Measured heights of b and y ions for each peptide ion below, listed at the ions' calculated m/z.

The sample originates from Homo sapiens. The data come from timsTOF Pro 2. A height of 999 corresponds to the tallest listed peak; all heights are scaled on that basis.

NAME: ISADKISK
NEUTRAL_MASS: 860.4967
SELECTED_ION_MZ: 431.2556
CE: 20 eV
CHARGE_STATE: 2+
mz	relative abundance	annotation
201.123	70	b_2
272.160	46	b_3
347.229	58	y_3
515.282	47	b_5
590.351	77	y_5
661.388	999	y_6
715.398	50	b_7

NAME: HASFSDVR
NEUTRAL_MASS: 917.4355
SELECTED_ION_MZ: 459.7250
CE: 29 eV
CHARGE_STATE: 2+
mz	relative abundance	annotation
274.187	441	y_2
443.204	117	b_4
623.315	497	y_5
645.263	619	b_6
710.347	508	y_6
781.384	999	y_7

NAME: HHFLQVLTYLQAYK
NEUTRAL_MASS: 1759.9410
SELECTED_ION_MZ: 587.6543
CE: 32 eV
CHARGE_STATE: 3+
mz	relative abundance	annotation
310.176	241	y_2
332.172	661	b_5++
381.213	675	y_3
422.194	999	b_3
535.278	923	b_4
622.356	441	y_5
626.846	737	b_10++
663.336	551	b_5
762.405	758	b_6
785.419	214	y_6
875.489	441	b_7
886.467	469	y_7
999.551	62	y_8
1098.619	586	y_9

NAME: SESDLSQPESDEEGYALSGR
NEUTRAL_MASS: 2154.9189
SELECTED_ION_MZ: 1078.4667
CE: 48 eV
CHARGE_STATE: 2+
mz	relative abundance	annotation
419.141	999	b_4
503.294	572	y_5
747.316	663	b_7
852.421	366	y_8
1409.618	427	y_13
1537.677	404	y_14

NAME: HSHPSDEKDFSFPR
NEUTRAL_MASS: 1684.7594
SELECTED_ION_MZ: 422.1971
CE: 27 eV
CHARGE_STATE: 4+
mz	relative abundance	annotation
362.157	324	b_3
419.240	929	y_3
506.272	281	y_4
513.256	999	y_8++
653.341	676	y_5
768.367	563	y_6

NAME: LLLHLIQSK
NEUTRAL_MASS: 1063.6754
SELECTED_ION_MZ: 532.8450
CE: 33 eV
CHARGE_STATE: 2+
mz	relative abundance	annotation
227.175	413	b_2
234.145	262	y_2
362.203	404	y_3
475.287	426	y_4
477.318	197	b_4
588.372	999	y_5
590.402	373	b_5
703.487	108	b_6
725.430	475	y_6
831.545	240	b_7
838.515	299	y_7
951.599	139	y_8

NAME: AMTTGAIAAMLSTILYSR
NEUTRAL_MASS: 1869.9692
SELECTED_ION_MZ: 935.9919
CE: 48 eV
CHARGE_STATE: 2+
mz	relative abundance	annotation
262.151	425	y_2
304.133	385	b_3
405.180	265	b_4
425.214	999	y_3
462.202	309	b_5
533.239	554	b_6
538.298	417	y_4
646.323	586	b_7
651.382	353	y_5
717.360	594	b_8
752.430	842	y_6
788.397	229	b_9
839.462	718	y_7
919.438	233	b_10
952.546	441	y_8
1083.587	441	y_9
1119.554	405	b_12
1154.624	682	y_10
1225.661	875	y_11
1338.745	325	y_12
1409.782	441	y_13
1466.804	333	y_14